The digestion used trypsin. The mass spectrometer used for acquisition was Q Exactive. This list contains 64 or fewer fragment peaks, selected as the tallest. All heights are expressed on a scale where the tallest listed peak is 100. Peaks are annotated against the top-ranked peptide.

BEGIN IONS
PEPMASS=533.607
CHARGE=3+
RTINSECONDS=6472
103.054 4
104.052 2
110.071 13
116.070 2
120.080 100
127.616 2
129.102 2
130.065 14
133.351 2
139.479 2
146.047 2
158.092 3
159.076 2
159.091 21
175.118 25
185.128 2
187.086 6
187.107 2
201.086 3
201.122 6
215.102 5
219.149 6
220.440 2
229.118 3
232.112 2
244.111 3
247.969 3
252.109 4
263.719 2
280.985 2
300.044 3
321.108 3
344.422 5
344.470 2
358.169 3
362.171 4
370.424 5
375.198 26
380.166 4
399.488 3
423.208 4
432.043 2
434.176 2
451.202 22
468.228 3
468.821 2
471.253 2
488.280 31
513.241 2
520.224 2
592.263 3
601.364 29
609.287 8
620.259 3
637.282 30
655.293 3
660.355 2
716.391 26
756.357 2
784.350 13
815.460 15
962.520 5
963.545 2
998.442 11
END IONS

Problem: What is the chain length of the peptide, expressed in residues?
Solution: Length: 14 residues.

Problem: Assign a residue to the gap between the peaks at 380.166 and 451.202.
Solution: With a residue mass of 71.037, alanine (A) matches the gap of 71.036.

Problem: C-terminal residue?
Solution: Arginine [R].

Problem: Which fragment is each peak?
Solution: y1 = 175.118; y3 = 375.198; y4 = 488.280; y5 = 601.364; y6 = 716.391; y7 = 815.460; y8 = 962.520; b2 = 252.109; b4 = 380.166; b5 = 451.202; b6 = 637.282; b7 = 784.350; b9 = 998.442; y1-NH3 = 158.092; y3-NH3 = 358.169; y4-NH3 = 471.253; b5-NH3 = 434.176; b6-NH3 = 620.259; a5 = 423.208; a6 = 609.287; a7 = 756.357; int LA = 185.128; int VD-CO = 187.107; int AE = 201.086; int DL-CO = 201.122; int VD = 215.102; int DL = 229.118; int FVD = 362.171; immonium H = 110.071; immonium F = 120.080; immonium W = 159.091

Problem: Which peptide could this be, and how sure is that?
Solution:
1. HNAGAWFVDLLAER (0.99)